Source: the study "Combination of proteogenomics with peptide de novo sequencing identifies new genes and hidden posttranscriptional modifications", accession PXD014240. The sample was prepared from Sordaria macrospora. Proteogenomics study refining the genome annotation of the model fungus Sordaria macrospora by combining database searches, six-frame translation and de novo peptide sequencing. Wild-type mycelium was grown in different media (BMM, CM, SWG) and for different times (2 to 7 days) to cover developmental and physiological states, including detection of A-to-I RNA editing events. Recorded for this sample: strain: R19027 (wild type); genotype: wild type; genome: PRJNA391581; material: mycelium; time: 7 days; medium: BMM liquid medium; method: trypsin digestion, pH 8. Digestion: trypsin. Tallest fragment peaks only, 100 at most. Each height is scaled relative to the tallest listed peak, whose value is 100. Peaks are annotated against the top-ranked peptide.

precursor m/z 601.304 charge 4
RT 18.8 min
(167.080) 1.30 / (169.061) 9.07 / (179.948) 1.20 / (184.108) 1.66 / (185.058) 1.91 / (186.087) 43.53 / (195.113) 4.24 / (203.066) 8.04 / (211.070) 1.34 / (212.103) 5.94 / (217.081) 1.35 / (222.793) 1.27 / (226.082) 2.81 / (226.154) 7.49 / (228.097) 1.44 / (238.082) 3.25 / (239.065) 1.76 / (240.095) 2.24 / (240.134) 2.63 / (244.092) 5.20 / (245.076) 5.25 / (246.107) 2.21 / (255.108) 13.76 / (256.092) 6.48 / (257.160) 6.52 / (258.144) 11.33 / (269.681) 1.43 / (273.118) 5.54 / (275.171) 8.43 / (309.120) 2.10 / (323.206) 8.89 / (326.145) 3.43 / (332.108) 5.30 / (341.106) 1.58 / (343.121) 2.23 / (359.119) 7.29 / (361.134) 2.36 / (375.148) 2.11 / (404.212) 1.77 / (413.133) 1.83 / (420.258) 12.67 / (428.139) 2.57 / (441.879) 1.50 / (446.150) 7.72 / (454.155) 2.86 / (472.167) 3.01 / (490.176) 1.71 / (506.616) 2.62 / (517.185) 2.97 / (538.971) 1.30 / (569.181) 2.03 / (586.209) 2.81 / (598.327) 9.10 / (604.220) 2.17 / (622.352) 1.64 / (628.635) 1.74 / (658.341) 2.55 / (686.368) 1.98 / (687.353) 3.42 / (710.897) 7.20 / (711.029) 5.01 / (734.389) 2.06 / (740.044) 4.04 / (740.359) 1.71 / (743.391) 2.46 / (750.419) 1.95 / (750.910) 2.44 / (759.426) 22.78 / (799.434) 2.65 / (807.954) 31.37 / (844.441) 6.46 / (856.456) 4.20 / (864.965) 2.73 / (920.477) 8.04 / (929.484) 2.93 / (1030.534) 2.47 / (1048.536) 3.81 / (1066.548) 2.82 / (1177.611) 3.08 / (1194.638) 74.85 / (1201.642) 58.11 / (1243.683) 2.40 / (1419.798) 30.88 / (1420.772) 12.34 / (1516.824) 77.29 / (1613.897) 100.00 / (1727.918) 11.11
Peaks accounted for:
275.171 y2
404.212 y3
844.441 y7
1194.638 y10
1419.798 y12
1516.824 y13
1613.897 y14
1727.918 y15
186.087 b2
273.118 b3
257.160 y2-H2O
258.144 y2-NH3
1177.611 y10-NH3
750.419 y13-NH3^2
920.477 y16-NH3^2
169.061 b2-NH3
255.108 b3-H2O
256.092 b3-NH3
326.145 b4-H2O
184.108 NP-CO internal
195.113 PP internal
203.066 SD internal
212.103 NP internal
217.081 DE-CO internal
226.082 EN-H2O internal
226.154 PK internal
228.097 SAS-H2O internal
244.092 EN internal
245.076 DE internal
246.107 SAS internal
323.206 PPK internal
332.108 SDE internal
341.106 DEN-H2O internal
359.119 DEN internal
361.134 SASD internal
420.258 PPPK internal
446.150 SDEN internal
Possible sequences: {"NASASDENPPPKPPRPLTEEQK": "90%"}
PTMs: none
Chemical formula: C102H164N30O37
Monoisotopic mass: 2401.1874 Da
Share of listed intensity explained: 68%
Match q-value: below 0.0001
Protein: CUE domain-containing protein (SMACR_06723, A0A8S8ZTC6)
Location: 54-75
Order not shown by the fragments: N1-A2, A4-E7, P11-K12, P13-R15, P16-E19, Q21-K22